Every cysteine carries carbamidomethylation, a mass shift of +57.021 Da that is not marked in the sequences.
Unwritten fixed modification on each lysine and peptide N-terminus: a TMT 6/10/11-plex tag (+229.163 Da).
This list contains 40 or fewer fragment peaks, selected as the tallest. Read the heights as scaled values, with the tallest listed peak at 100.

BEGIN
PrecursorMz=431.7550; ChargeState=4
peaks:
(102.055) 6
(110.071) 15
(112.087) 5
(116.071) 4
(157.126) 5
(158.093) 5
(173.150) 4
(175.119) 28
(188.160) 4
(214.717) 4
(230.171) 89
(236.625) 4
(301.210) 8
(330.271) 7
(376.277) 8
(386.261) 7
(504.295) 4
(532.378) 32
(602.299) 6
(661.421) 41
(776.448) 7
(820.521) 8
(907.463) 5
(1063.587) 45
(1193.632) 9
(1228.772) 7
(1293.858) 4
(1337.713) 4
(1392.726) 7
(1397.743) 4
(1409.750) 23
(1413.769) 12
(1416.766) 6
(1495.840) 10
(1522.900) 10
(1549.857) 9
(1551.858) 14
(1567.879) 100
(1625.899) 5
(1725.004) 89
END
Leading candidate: TMKEDEKR (very strong, 99%)
Precursor mass error: +0.1 ppm
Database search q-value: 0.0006
Protein: Apoptosis-inducing factor 1, mitochondrial (AIFM1, O95831)
Position in protein: 87-94
Neutral mass: 1722.991 Da
Residues whose order the peaks leave open: T1-E4
Matched peaks:
mz,ion
102.06,imm. E
112.09,imm. R-NH3
158.09,y1-NH3+
175.12,y1+
230.17,cleaved tag
532.38,y2+
661.42,y3+
776.45,y4+
1063.59,b5+

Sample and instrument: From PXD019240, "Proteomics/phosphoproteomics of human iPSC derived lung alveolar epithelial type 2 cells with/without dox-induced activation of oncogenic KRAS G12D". Organism: Homo sapiens. Experimental condition: strain: iPSC line with NKX2-1 GFP and SFTPC tdTomato reporters; material: iPSC-derived alveolar epithelial type 2 cells; genotype: doxycycline-inducible KRAS G12D in AAVS1; extract: whole proteome; tmt mix: doxycycline vs vehicle. The enzyme used for digestion was trypsin. Mass spectrometer: Q Exactive HF-X. Note that fragments of known charge are reported as if singly charged.